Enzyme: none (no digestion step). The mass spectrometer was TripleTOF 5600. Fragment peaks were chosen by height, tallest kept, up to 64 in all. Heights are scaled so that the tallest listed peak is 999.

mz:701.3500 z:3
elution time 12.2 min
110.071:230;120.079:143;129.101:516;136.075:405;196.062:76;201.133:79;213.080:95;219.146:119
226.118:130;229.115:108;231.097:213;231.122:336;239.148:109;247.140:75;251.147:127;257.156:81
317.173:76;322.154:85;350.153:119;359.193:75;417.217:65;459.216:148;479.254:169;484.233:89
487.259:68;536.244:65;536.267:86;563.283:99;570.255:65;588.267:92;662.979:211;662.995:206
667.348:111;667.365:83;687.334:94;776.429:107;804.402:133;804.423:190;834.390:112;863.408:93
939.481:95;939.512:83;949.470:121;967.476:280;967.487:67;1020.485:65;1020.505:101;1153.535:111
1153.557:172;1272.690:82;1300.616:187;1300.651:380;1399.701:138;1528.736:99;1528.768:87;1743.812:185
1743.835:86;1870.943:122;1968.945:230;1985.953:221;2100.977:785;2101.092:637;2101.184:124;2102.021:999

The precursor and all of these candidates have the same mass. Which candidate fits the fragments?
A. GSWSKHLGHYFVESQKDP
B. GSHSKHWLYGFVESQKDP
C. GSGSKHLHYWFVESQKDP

Option C. Matching the b and y ions to the spectrum gives 9 for A, 9 for B and 14 for C.

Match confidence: near certain, 99%
Peaks accounted for: 231.097 (y2+), 359.193 (y3+), 487.259 (y4+), 949.470 (y8+), 417.217 (b5+), 667.348 (b7+), 804.402 (b8+), 967.476 (b9+), 484.233 (b9++), 1153.557 (b10+), 1300.616 (b11+), 1399.701 (b12+), 1528.736 (b13+), 1743.835 (b15+), 213.080 (y2-H2O+), 834.390 (y13-H2O++), 536.267 (b6-H2O+), 863.408 (b15-H2O++), 1968.945 (b17-H2O+), 939.481 (a9+), 2102.021 (parent+), 459.216 (internal SQKD), 110.071 (immonium H), 120.079 (immonium F), 136.075 (immonium Y)